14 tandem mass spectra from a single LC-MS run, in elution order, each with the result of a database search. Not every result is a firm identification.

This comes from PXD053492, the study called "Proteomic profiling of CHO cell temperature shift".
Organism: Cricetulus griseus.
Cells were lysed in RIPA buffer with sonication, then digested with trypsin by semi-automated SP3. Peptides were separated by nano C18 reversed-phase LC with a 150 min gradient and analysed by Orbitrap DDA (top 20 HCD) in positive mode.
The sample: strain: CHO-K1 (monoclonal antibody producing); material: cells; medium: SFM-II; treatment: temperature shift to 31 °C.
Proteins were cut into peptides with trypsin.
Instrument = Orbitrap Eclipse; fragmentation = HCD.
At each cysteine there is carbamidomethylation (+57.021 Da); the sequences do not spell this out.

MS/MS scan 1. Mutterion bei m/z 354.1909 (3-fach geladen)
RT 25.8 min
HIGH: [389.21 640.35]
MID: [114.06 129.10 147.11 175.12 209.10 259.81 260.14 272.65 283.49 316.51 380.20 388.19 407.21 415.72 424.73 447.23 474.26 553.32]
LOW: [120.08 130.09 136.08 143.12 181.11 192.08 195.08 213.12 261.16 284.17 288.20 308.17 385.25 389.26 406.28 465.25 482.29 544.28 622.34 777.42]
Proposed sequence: [+42.0106]-AVAHSAGHLR
Posterior probability: 0.99
Protein match: Lysophospholipase-like protein 1 (Lyplal1, A0A8C2QJB4)
Assignments: 114.06 [b1+]; 175.12 [y1+]; 181.11 [internal-AH-CO]; 209.10 [internal-AH]; 213.12 [b2+]; 259.81 [y7+++]; 283.49 [y8+++]; 288.20 [y2+]; 308.17 [internal-VAH]; 316.51 [y9+++]; 380.20 [y7-H2O++]; 389.21 [y7++]; 415.72 [y8-H2O++]; 424.73 [y8++]; 465.25 [y4-NH3+]; 474.26 [y9++]; 482.29 [y4+]; 553.32 [y5+]; 622.34 [y6-H2O+]; 640.35 [y6+]; 777.42 [y7+]

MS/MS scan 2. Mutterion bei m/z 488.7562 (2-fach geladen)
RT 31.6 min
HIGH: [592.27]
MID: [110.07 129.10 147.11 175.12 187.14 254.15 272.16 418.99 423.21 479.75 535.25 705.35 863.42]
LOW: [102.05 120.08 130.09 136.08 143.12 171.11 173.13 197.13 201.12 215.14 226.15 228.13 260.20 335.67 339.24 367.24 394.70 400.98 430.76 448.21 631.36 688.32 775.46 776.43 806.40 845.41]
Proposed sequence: LGTLGSSGER
Posterior probability: 0.99
Protein match: Membrane-associated progesterone receptor component 2 isoform X2 (Pgrmc2, A0A8C2MME9)
Assignments: 102.05 [immonium E]; 143.12 [a2+]; 171.11 [b2+]; 175.12 [y1+]; 187.14 [internal-TL-CO]; 197.13 [internal-TL-H2O]; 215.14 [internal-TL]; 254.15 [b3-H2O+]; 272.16 [b3+]; 367.24 [b4-H2O+]; 394.70 [y8-H2O++]; 423.21 [y9-H2O++]; 448.21 [y4+]; 479.75 [p-H2O++]; 535.25 [y5+]; 592.27 [y6+]; 688.32 [y7-NH3+]; 705.35 [y7+]; 806.40 [y8+]; 845.41 [y9-H2O+]; 863.42 [y9+]

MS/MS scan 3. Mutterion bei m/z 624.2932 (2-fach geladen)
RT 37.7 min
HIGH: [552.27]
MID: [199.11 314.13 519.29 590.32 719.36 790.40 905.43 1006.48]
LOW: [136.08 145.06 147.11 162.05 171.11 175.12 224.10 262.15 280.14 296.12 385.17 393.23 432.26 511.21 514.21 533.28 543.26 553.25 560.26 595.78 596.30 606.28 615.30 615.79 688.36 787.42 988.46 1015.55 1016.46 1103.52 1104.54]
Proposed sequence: GSPTDAEASGLSR
Posterior probability: 0.99
Assignments: 145.06 [b2+]; 171.11 [internal-GL]; 175.12 [y1+]; 199.11 [internal-PT]; 224.10 [b3-H2O+]; 262.15 [y2+]; 296.12 [internal-PTD-H2O]; 314.13 [internal-PTD]; 385.17 [internal-PTDA]; 432.26 [y4+]; 511.21 [b6-H2O+]; 514.21 [internal-PTDAE]; 519.29 [y5+]; 543.26 [y11-H2O++]; 552.27 [y11++]; 590.32 [y6+]; 595.78 [y12++]; 615.30 [p-H2O++]; 719.36 [y7+]; 790.40 [y8+]; 905.43 [y9+]; 988.46 [y10-H2O+]; 1006.48 [y10+]; 1103.52 [y11+]

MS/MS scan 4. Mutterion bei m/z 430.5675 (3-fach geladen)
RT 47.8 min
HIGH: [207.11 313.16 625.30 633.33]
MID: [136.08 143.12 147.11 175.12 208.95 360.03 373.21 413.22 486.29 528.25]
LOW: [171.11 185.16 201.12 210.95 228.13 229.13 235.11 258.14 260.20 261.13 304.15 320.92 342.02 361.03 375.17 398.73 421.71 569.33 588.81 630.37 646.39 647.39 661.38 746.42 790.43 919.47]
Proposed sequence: ISGLEEDLKTGK
Posterior probability: 0.90
Assignments: 147.11 [y1+]; 201.12 [b2+]; 258.14 [b3+]; 588.81 [y11++]; 661.38 [y6+]; 790.43 [y7+]; 919.47 [y8+]
Probable co-eluting peptide: GGIM[+15.9949]LPEK (2+, m/z 430.73): 228.13 [b3+]; 373.21 [y3+]; 375.17 [b4+]; 486.29 [y4+]; 633.33 [y5+]

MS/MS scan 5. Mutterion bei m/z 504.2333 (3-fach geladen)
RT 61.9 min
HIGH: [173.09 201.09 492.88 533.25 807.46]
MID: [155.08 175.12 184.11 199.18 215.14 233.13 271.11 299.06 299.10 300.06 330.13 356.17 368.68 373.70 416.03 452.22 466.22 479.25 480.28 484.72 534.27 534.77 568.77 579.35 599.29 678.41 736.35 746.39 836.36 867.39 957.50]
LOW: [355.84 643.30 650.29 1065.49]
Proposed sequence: NPYAPTMHFNYR
Posterior probability: 0.99
Assignments: 175.12 [y1+]; 184.11 [a2+]; 368.68 [y5++]; 452.22 [y3+]; 466.22 [y11+++]; 484.72 [y7++]; 533.25 [y8++]; 568.77 [y9++]; 599.29 [y4+]; 736.35 [y5+]; 867.39 [y6+]; 1065.49 [y8+]

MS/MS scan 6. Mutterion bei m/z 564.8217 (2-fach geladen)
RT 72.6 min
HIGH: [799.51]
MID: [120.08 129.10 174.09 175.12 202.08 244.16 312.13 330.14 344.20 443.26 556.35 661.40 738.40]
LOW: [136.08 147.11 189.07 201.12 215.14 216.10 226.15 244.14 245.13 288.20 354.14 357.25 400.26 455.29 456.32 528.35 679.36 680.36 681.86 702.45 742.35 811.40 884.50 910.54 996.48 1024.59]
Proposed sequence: NSQPFVVLPK
Posterior probability: 0.99
Protein match: Niban apoptosis regulator 1 (Niban1, G3H9S0)
Assignments: 120.08 [immonium F]; 129.10 [y1-H2O+]; 147.11 [y1+]; 174.09 [a2+]; 202.08 [b2+]; 216.10 [internal-SQ]; 226.15 [y2-H2O+]; 244.16 [y2+]; 245.13 [internal-PF]; 312.13 [b3-H2O+]; 330.14 [b3+]; 344.20 [internal-PFV]; 357.25 [y3+]; 400.26 [y7++]; 443.26 [internal-PFVV]; 456.32 [y4+]; 556.35 [internal-PFVVL]; 702.45 [y6+]; 799.51 [y7+]; 910.54 [y8-NH3+]

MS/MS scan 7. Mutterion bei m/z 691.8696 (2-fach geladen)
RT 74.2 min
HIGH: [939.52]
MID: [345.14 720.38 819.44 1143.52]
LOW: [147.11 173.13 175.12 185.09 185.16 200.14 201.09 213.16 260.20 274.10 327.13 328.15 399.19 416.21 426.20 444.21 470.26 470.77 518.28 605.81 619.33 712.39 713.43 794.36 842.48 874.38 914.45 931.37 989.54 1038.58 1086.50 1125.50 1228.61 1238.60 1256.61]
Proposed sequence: SGEAVPEGPLGTLR
Posterior probability: 0.90
Protein match: Elongator complex protein 5 (Elp5, G3GY98)
Assignments: 175.12 [y1+]; 201.09 [internal-EA]; 274.10 [b3+]; 327.13 [b4-H2O+]; 345.14 [b4+]; 416.21 [a5+]; 426.20 [b5-H2O+]; 444.21 [b5+]; 470.26 [y9++]; 713.43 [y7+]; 842.48 [y8+]; 939.52 [y9+]
Probable co-eluting peptide: IVDRIDSDGDGLVTTEELK (3+, m/z 692.35): 147.11 [y1+]; 213.16 [b2+]; 260.20 [y2+]; 518.28 [y4+]; 619.33 [y5+]; 712.39 [b6+]; 720.38 [y6+]; 819.44 [y7+]; 1086.50 [b10+]; 1143.52 [b11+]; 1256.61 [b12+]

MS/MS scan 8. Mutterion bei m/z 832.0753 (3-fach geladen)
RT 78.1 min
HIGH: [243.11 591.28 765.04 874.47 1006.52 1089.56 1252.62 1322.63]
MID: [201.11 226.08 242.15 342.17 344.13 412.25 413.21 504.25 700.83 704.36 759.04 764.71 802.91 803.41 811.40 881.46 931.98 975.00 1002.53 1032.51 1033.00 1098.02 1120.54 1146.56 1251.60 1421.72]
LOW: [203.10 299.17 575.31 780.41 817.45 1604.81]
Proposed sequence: TTPMDSTGVPHVLEHTVLCGSQK
Posterior probability: 0.60
Not ruled out: something unlisted (0.40)
Assignments: 203.10 [b2+]; 764.71 [y21+++]; 765.04 [y21+++ 13C]; 802.91 [y14++]; 803.41 [y14++ 13C]; 975.00 [y18++]; 1032.51 [y19++]; 1098.02 [y20++]; 1146.56 [y21++]; 1604.81 [y14+]
Probable co-eluting peptide: LGLQYSQGLISGSNAR (2+, m/z 832.44): 412.25 [b4+]; 504.25 [y5+]; 575.31 [b5+]; 591.28 [y6+]; 704.36 [y7+]; 817.45 [y8+]; 874.47 [y9+]; 1002.53 [y10+]; 1089.56 [y11+]; 1252.62 [y12+]

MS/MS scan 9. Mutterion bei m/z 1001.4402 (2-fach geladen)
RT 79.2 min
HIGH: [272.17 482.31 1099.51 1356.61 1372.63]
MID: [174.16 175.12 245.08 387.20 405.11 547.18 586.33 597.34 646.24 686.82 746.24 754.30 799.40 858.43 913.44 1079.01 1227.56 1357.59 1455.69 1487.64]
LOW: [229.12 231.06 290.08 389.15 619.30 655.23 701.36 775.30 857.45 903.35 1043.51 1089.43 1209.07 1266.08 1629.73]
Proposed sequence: AADCEVEQWNSDDPIPR
Posterior probability: 0.90
Protein match: Glyoxylate reductase/hydroxypyruvate reductase (Grhpr, A0A3L7I372)
Assignments: 175.12 [y1+]; 229.12 [internal-EV]; 231.06 [internal-DD]; 272.17 [y2+]; 290.08 [internal-CE]; 389.15 [internal-CEV]; 405.11 [internal-DCE]; 482.31 [y4+]; 547.18 [b5+]; 597.34 [y5+]; 646.24 [b6+]; 775.30 [b7+]; 799.40 [y7+]; 903.35 [b8+]; 913.44 [y8+]; 1089.43 [b9+]; 1099.51 [y9+]; 1227.56 [y10+]; 1356.61 [y11+]; 1455.69 [y12+]

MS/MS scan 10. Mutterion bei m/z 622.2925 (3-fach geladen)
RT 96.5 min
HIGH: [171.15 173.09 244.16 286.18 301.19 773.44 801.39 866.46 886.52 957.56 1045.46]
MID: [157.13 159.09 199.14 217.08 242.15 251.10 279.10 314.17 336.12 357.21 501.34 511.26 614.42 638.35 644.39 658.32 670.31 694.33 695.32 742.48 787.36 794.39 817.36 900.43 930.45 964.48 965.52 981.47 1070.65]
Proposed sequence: VDMTCEEEEQLLQLK
Posterior probability: 0.60
Not ruled out: something unlisted (0.40)
Assignments: 501.34 [y4+]; 614.42 [y5+]; 742.48 [y6+]; 817.36 [y13-NH3++]

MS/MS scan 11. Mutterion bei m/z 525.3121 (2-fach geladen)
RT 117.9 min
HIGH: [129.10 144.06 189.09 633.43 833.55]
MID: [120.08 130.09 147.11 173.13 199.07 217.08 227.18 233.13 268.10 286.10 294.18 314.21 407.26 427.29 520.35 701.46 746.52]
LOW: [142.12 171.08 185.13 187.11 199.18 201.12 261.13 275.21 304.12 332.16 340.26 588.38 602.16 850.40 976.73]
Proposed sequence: DTSLLILFK
Posterior probability: 0.99
Protein match: Lupus La protein homolog (Ssb, G3GU92)
Assignments: 120.08 [immonium F]; 129.10 [y1-H2O+]; 130.09 [y1-NH3+]; 147.11 [y1+]; 173.13 [internal-SL-CO]; 189.09 [a2+]; 199.07 [b2-H2O+]; 199.18 [internal-LL-CO]; 201.12 [internal-SL]; 217.08 [b2+]; 227.18 [internal-LL]; 286.10 [b3-H2O+]; 294.18 [y2+]; 304.12 [b3+]; 314.21 [internal-SLL]; 340.26 [internal-LLI]; 407.26 [y3+]; 427.29 [internal-SLLI]; 520.35 [y4+]; 633.43 [y5+]; 746.52 [y6+]; 833.55 [y7+]

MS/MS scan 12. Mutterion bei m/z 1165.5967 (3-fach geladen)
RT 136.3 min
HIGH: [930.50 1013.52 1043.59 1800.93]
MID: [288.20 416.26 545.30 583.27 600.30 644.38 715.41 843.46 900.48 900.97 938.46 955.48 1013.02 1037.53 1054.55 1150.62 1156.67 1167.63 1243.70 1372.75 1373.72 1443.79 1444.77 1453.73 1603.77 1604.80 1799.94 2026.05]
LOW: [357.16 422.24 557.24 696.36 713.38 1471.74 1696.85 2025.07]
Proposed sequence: QTEQLLNQVLSSEPQPVCAESLLSQAVEQLR
Posterior probability: 0.99
Assignments: 288.20 [y2+]; 357.16 [internal-PVC]; 416.26 [y3+]; 422.24 [y7++]; 545.30 [y4+]; 557.24 [internal-PVCAE]; 583.27 [b5-NH3+]; 600.30 [b5+]; 644.38 [y5+]; 696.36 [b6-NH3+]; 713.38 [b6+]; 715.41 [y6+]; 843.46 [y7+]; 900.48 [y16++]; 900.97 [y16++ 13C]; 930.50 [y8+]; 938.46 [b8-NH3+]; 955.48 [b8+]; 1013.02 [y18++]; 1013.52 [y18++ 13C]; 1037.53 [b9-NH3+]; 1043.59 [y9+]; 1054.55 [b9+]; 1150.62 [b10-NH3+]; 1156.67 [y10+]; 1167.63 [b10+]; 1243.70 [y11+]; 1372.75 [y12+]; 1443.79 [y13+]; 1453.73 [b13-NH3+]; 1799.94 [y16+]; 2025.07 [y18+]

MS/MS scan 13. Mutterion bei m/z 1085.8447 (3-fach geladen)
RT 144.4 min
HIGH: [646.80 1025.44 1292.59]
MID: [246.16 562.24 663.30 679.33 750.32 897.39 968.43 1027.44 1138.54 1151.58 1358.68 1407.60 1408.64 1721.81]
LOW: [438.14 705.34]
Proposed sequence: SELSYVLEMVAELAGQQDPGLGAFSCQEAR
Posterior probability: 0.90
Protein match: E3 ubiquitin-protein ligase RNF31 (Rnf31, G3HDE2)
Assignments: 246.16 [y2+]; 562.24 [b5-H2O+]; 646.80 [y12++]; 663.30 [y5+]; 679.33 [b6+]; 750.32 [y6+]; 897.39 [y7+]; 968.43 [y8+]; 1025.44 [y9+]; 1138.54 [y10+]; 1151.58 [b10+]; 1292.59 [y12+]

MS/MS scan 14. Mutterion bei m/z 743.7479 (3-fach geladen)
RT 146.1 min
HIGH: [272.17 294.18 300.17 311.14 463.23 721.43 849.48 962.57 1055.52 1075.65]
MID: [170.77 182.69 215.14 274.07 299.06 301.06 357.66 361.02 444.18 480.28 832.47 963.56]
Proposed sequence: ELLGELDGIDVLLQQLSVFK
Posterior probability: 0.90
Protein match: Beta-catenin-like protein 1 (Ctnnbl1, G3GXY1)
Assignments: 215.14 [a2+]; 294.18 [y2+]; 480.28 [y4+]; 721.43 [y6+]; 849.48 [y7+]; 962.57 [y8+]; 1055.52 [b10+]; 1075.65 [y9+]